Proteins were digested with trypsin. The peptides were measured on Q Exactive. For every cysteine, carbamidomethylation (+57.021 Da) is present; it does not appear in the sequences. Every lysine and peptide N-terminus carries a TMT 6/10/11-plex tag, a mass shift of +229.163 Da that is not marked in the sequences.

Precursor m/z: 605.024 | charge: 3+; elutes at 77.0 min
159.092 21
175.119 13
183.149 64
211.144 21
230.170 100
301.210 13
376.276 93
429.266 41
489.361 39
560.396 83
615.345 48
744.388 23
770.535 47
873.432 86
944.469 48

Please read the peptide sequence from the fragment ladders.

The precursor sits at m/z 605.024 with charge 3+, so the neutral mass is 1812.050 Da.

y-ion ladder, read starting at the C-terminus, from H2O plus a proton (19.018):
y1 376.276: +357.258 = K(+229.16)
y2 489.361: +113.085 = L/I
y3 560.396: +71.035 = A
y5 770.535: +210.139 = a gap (could be L/I + P, in either order)
What remains between the final y ion and the whole peptide (MH+)? 1042.52 = a gap, not read here

Starting from a proton (1.007), the b series reads from the N-terminus:
b1 301.210: +300.203 = A with the terminal +229.16
b2 429.266: +128.056 = Q
b3 615.345: +186.079 = W
b4 744.388: +129.043 = E
b5 873.432: +129.044 = E
b6 944.469: +71.037 = A

Joining the ladders at b 944.469 and y 770.535: 99.06 = V

Partial sequence: AQWEEAV<gap 210.139>ALK. L stands for leucine or isoleucine, which have the same mass.

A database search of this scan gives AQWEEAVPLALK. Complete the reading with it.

PL accounts for the 210.139 gap (calc. 210.137).
Total: 1812.055 Da calculated, 1812.050 Da from the precursor.

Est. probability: 99%
Explained peaks: 159.092 = imm. W; 183.149 = internal PL-CO; 211.144 = internal PL; 230.170 = whole tag; 301.210 = b1; 376.276 = y1; 429.266 = b2; 489.361 = y2; 560.396 = y3; 615.345 = b3; 744.388 = b4; 770.535 = y5; 873.432 = b5; 944.469 = b6